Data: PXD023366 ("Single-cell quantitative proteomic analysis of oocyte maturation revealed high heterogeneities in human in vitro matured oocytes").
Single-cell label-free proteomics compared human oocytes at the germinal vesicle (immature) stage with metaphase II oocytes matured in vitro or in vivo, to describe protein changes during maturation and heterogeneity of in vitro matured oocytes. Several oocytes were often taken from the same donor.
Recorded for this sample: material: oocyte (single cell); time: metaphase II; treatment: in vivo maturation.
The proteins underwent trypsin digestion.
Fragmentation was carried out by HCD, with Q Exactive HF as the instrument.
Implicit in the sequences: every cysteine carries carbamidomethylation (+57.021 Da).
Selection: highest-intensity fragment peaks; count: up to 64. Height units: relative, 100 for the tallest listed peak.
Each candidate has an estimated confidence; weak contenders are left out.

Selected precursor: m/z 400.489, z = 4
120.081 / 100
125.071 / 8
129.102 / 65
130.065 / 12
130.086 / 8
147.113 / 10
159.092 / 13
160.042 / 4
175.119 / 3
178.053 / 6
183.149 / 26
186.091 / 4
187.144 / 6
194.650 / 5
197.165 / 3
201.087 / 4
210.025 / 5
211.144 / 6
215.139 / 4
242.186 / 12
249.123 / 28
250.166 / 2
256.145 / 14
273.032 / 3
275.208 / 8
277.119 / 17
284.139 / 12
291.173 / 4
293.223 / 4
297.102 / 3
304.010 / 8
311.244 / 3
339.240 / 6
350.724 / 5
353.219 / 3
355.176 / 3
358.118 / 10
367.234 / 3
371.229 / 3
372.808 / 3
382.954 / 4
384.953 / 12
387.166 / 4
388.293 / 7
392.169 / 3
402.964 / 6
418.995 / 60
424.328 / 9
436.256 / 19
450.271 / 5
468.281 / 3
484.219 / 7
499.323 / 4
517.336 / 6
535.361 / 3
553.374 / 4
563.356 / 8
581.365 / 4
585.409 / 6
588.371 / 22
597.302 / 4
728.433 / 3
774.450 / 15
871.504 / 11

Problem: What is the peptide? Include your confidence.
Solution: FELKPIPWAELKK (0.99)

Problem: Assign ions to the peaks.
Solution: imm(F) (120.081), y1-H2O (129.102), a2 (249.123), internal PI-CO (183.149), y5 (588.371), y7++ (436.256), b2 (277.119), y6 (774.450), internal PW-CO (256.145), imm(W) (159.092), internal PW (284.139), internal LK (242.186), y7 (871.504), y1 (147.113), y1-NH3 (130.086), y2 (275.208), internal PWAE (484.219), y3 (388.293), y4 (517.336), internal LKP (339.240), internal PI (211.144), y3++ (194.650), internal WAE (387.166), y7+++ (291.173), internal PWAEL (597.302), internal AE (201.087), y4-H2O (499.323), internal PWA (355.176), internal ELKP (468.281), internal ELK-H2O (353.219), b6 (728.433), internal ELK (371.229), y4-H2O++ (250.166)

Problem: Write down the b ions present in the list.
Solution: b2 and b6.

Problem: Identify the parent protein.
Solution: NACHT, LRR and PYD domains-containing protein 9 (NLRP9, Q7RTR0), residues 37 to 49.

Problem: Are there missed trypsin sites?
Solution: Uncut after K12; total 1.